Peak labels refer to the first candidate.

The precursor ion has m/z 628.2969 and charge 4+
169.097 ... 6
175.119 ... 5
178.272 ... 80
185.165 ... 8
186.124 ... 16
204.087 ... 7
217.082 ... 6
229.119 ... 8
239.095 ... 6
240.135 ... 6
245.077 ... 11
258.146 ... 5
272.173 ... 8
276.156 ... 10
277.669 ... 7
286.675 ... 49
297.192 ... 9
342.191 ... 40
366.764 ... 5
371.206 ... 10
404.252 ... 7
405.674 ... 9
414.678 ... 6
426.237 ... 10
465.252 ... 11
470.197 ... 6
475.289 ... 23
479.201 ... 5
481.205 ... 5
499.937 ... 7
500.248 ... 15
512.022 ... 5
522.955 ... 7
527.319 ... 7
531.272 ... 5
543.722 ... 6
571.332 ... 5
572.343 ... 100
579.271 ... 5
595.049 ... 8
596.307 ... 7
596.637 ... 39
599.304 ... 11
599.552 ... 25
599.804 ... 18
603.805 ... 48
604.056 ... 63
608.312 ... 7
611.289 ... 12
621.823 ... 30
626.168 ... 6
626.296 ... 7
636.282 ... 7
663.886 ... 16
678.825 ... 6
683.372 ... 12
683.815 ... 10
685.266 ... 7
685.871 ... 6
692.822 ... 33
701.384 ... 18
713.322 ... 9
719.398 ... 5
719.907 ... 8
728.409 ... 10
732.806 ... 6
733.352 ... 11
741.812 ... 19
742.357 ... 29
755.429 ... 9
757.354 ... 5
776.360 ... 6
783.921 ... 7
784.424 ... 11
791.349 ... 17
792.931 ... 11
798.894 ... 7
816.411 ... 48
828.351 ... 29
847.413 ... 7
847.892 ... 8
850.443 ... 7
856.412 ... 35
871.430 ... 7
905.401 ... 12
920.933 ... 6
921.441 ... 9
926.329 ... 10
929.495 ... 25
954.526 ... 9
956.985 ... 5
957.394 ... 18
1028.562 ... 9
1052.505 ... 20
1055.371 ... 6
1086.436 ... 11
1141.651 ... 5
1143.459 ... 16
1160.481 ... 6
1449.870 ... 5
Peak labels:
* 169.097 = b2-NH3
* 186.124 = b2
* 217.082 = internal DE-CO
* 229.119 = internal ID
* 245.077 = internal DE
* 258.146 = y2-H2O
* 272.173 = a3
* 276.156 = y2
* 277.669 = y5-H2O++
* 286.675 = y5++
* 297.192 = internal PAK
* 342.191 = y6-H2O++
* 371.206 = b4
* 404.252 = y3
* 414.678 = b9-H3PO4++
* 426.237 = internal EPAK
* 465.252 = y8++
* 475.289 = y4
* 479.201 = b10-H3PO4++
* 500.248 = b5
* 543.722 = b11-H3PO4++
* 571.332 = y10++
* 572.343 = y5
* 596.307 = y16+++
* 603.805 = parent-H3PO4++++
* 604.056 = parent-H3PO4++++ 13C
* 626.296 = b7-H3PO4
* 636.282 = b13-H3PO4++
* 663.886 = y12++
* 683.372 = y6-H2O
* 685.266 = b13++
* 692.822 = b14-H3PO4++
* 701.384 = y6
* 713.322 = b8-H3PO4
* 719.398 = y13-H2O++
* 719.907 = y13-H2O++ 13C
* 728.409 = y13++
* 732.806 = b14-H2O++
* 741.812 = b14++
* 742.357 = b15-H3PO4++
* 783.921 = y14-H2O++
* 784.424 = y14-NH3++
* 791.349 = b15++
* 792.931 = y14++
* 798.894 = b16-H3PO4++
* 816.411 = y7
* 828.351 = b9-H3PO4
* 847.892 = b16++
* 850.443 = y15++
* 856.412 = b17-H3PO4++
* 905.401 = b17++
* 920.933 = b18-H3PO4++
* 921.441 = b18-H3PO4++ 13C
* 926.329 = b9
* 929.495 = y8
* 956.985 = y18-H3PO4++
* 957.394 = b10-H3PO4
* 1028.562 = y9
* 1055.371 = b10
* 1086.436 = b11-H3PO4
* 1141.651 = y10
* 1143.459 = b12-H3PO4
Suggested sequence: KGNAEGS[Phospho]SDEEGKLVIDEPAKEK
Estimated probability: 75%
Other possibilities: KGNAEGSS[Phospho]DEEGKLVIDEPAKEK - 25%
Observed mass: 2509.158 Da

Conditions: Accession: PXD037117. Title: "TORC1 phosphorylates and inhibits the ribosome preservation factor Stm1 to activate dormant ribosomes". Species in the dataset: Saccharomyces cerevisiae and Homo sapiens. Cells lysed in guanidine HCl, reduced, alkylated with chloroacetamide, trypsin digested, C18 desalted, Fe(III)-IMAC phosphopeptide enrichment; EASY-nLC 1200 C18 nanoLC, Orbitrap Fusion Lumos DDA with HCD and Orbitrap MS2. Recorded for this sample: extract: phosphopeptides (Fe(III)-IMAC enrichment). Tandem mass spectra were obtained on Orbitrap Fusion Lumos.